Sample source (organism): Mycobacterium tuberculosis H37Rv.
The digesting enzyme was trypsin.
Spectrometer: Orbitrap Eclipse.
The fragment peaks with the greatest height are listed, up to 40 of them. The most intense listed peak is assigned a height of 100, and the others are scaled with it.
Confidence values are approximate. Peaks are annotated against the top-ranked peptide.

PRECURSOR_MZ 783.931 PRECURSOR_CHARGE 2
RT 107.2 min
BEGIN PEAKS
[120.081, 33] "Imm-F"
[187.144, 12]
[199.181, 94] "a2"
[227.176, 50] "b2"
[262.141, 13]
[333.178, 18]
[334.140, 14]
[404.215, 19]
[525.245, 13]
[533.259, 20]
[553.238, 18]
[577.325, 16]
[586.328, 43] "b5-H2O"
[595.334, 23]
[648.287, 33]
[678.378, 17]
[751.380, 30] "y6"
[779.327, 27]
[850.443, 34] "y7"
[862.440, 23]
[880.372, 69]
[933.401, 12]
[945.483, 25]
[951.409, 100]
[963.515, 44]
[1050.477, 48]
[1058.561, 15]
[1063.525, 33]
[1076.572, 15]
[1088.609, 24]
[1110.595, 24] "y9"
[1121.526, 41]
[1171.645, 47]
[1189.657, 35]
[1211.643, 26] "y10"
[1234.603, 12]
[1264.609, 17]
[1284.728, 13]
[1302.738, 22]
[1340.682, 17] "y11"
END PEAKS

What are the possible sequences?
LLETFLVNELGYR, probability 0.99
Likely also present: ILTEANHPLVTLVATMDEAADK (3+), giving y2 at 262.141, y3 at 333.178, y4 at 404.215, y5 at 533.259, y6 at 648.287, y7 at 779.327, y8 at 880.372, y9 at 951.409, y10 at 1050.477, b10 at 1088.609, b11 at 1189.657, y12 at 1264.609, b12 at 1302.738